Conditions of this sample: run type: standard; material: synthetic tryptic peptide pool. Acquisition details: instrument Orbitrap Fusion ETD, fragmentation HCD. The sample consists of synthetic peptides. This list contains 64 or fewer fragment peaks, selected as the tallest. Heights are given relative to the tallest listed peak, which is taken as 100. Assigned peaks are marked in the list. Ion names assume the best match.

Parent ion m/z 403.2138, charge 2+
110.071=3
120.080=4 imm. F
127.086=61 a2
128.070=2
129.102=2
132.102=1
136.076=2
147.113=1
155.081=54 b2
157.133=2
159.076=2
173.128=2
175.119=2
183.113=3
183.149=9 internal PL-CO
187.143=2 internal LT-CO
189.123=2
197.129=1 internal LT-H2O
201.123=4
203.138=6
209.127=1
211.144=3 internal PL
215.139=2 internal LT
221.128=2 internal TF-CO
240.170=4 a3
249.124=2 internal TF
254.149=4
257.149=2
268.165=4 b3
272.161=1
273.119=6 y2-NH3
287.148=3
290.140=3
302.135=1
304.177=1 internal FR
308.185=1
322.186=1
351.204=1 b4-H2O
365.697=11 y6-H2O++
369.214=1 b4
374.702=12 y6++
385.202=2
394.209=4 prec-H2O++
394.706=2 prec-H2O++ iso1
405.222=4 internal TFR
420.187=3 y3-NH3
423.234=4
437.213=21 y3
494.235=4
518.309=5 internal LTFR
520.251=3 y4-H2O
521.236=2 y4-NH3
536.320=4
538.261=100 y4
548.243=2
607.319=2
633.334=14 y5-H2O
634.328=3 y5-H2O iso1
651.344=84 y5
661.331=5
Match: GPLTFRD, probability 0.99
Modified residues: none
Calculated monoisotopic mass: 804.4130 Da
Precursor error: +0.1 ppm
Share of listed intensity explained: 85%
Specificity: one end was not made by the enzyme